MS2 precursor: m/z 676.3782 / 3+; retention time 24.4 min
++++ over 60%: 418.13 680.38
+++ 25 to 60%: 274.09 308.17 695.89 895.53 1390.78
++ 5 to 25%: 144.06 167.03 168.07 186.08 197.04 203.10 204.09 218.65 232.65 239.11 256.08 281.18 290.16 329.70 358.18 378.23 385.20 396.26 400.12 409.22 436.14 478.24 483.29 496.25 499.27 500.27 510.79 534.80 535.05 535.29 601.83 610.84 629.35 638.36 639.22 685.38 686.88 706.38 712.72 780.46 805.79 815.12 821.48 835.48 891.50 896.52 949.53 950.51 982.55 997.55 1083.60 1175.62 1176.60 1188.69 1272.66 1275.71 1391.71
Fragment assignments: 232.65 is b4^2, 281.18 is b5^2, 329.70 is b6^2, 358.18 is y4, 378.23 is b7^2, 835.48 is b16^2, 1272.66 is y13
Candidate: LRPPPPPPPEPARPAVPGGQ
Certainty: high, 90%
PTMs: none
Monoisotopic mass: 2026.1112 Da
Precursor error: +0.8 ppm
Intensity explained: 10%
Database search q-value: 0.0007
Taxon: Homo sapiens
Precursor neutral mass: 2026.113 Da
Order not fixed by the main ion series: L1-P4, P8-V16, P17-Q20

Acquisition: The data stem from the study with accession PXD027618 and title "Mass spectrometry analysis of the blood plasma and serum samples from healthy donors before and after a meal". Sample source (organism): Homo sapiens. Healthy donors gave serum before a meal and 3, 5, 7 and 9 h after a meal to follow how microbiota-derived (non-human) peptides in the bloodstream change over time after food intake. Serum peptidomes were searched against a combined human and human-microbiota protein database. Recorded for this sample: material: blood serum; clinical group: healthy; extract: endogenous peptides (below 10 kDa ultrafiltrate, C18 desalted). The samples were not digested with a protease. Note that the instrument was Q Exactive HF.